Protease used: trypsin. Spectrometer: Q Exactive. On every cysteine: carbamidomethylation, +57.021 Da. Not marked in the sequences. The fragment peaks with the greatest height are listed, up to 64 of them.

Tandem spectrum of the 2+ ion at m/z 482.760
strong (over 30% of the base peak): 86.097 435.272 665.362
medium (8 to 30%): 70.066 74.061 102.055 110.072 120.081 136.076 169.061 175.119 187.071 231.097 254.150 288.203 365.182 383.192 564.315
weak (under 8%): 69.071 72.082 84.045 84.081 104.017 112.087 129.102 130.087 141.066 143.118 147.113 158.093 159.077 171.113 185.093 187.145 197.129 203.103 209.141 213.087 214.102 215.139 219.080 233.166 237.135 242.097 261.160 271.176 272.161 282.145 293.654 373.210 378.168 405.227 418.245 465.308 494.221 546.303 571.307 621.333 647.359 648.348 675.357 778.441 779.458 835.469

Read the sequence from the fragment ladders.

A neutral mass of 963.505 Da follows from the precursor at m/z 482.760 with charge 2+.

From a start of water plus a proton (19.018), the y ions read from the C-terminal end:
y1 175.119: +156.101 = R
y2 288.203: +113.084 = L/I
y3 435.272: +147.069 = F
y4 564.315: +129.043 = E
y5 665.362: +101.047 = T
y6 778.441: +113.079 = L/I
y7 835.469: +57.028 = G
Last y ion to MH+: 129.04 = E

Calculated mass 963.503 Da; matched peptide EGITEFLR. The ladders do not distinguish L from I.

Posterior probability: 99%
Labelled peaks: T immonium = 74.06, E-18 immonium = 84.05, L/I immonium = 86.10, a(1) = 102.06, R-17 immonium = 112.09, F immonium = 120.08, int GI-28 = 143.12, y(1)-17 = 158.09, a(2) = 159.08, b(2)-18 = 169.06, int GI = 171.11, y(1) = 175.12, b(2) = 187.07, int IT-28 = 187.15, int IT-18 = 197.13, int TE-28 = 203.10, int TE-18 = 213.09, int IT = 215.14, int TE = 231.10, int FL-28 = 233.17, int FL = 261.16, y(2)-17 = 271.18, a(3) = 272.16, b(3)-18 = 282.15, y(2) = 288.20, int TEF = 378.17, b(4)-18 = 383.19, y(3) = 435.27, y(4)-18 = 546.30, y(4) = 564.32, y(5) = 665.36, y(6) = 778.44, y(7) = 835.47